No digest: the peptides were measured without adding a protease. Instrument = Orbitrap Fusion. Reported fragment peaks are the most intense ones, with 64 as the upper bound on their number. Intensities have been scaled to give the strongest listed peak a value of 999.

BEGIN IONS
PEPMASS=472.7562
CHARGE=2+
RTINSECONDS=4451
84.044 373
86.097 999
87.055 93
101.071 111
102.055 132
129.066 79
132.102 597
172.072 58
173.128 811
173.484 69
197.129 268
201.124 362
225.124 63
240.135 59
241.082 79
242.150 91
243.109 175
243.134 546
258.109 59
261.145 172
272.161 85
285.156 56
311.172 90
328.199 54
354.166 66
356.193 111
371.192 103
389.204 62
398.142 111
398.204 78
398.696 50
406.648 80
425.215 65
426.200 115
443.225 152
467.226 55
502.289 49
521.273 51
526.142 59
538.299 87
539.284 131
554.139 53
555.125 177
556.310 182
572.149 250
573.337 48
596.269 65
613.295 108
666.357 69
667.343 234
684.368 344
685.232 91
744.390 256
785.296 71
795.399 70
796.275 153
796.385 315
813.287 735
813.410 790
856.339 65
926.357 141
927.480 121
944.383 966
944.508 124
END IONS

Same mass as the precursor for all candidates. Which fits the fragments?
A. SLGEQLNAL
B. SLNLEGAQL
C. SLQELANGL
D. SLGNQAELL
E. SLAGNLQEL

Best fit: E
The counts of b and y ions that match are 4 for A, 4 for B, 4 for C, 4 for D and 11 for E.

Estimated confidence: probable
Fragment assignments: 132.102 (y1) | 261.145 (y2) | 389.204 (y3) | 502.289 (y4) | 744.390 (y7) | 201.124 (b2) | 272.161 (b3) | 443.225 (b5) | 556.310 (b6) | 684.368 (b7) | 813.410 (b8) | 243.134 (y2-H2O) | 371.192 (y3-H2O) | 311.172 (b4-H2O) | 425.215 (b5-H2O) | 426.200 (b5-NH3) | 538.299 (b6-H2O) | 539.284 (b6-NH3) | 666.357 (b7-H2O) | 667.343 (b7-NH3) | 795.399 (b8-H2O) | 796.385 (b8-NH3) | 173.128 (a2) | 944.508 (p) | 129.066 (internal AG) | 172.072 (internal GN) | 242.150 (internal LQ) | 243.109 (internal AGN) | 258.109 (internal QE) | 285.156 (internal GNL) | 356.193 (internal NLQ) | 84.044 (imm E-H2O) | 86.097 (imm L/I) | 87.055 (imm N) | 101.071 (imm Q) | 102.055 (imm E)